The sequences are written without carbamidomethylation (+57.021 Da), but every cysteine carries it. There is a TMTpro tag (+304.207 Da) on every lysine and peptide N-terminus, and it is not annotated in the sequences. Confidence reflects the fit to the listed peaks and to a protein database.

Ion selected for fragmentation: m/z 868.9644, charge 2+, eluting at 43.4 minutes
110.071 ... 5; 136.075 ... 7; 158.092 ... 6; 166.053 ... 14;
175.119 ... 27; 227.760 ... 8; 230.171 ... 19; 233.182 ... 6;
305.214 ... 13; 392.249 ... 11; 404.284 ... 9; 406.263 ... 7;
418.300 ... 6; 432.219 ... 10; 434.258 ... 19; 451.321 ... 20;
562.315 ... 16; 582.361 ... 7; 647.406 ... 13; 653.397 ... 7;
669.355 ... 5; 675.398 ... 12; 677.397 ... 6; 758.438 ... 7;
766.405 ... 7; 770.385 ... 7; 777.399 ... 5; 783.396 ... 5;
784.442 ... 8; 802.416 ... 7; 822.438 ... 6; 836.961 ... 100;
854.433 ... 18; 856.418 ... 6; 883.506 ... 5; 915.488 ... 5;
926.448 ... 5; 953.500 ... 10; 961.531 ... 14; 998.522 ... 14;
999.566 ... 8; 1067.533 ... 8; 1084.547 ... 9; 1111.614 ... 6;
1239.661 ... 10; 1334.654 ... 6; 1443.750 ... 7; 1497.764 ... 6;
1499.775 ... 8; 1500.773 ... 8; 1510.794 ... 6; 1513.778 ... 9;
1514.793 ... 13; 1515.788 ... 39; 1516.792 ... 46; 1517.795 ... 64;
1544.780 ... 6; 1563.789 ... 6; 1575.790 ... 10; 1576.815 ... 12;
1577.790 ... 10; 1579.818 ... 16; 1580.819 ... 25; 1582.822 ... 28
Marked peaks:
175.119	y1 +R
432.219	y3 +QE
915.488	y7
434.258	b1 +E
562.315	b2 +Q
675.398	b3 +I
822.438	b4 +M[+15.9949]
158.092	y1-17
998.522	y8-64
1111.614	y9-64
1239.661	y10-64
758.438	b4-64
1544.780	b10-18
406.263	a1
647.406	a3
836.961	precursor-64(2+)
305.214	intact tag
Candidates, best first: {"EQIM[+15.9949]LQIEQER": "high"}
Formula: C67[13C]7H126N18[15N]2O25S; Calculated monoisotopic mass: 1735.9099 Da; Precursor mass error: +2.5 ppm; Matched intensity: 33%; Bonds covered: 6 of 10; From protein: MAP7 domain-containing protein 2 (MAP7D2, Q96T17); Organism: Homo sapiens; Neutral mass: 1735.914 Da

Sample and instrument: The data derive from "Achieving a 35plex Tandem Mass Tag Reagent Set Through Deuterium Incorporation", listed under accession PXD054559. The sample was sourced from Homo sapiens. The sample: material: cells. Proteolysis was carried out with trypsin. Fragmentation = HCD.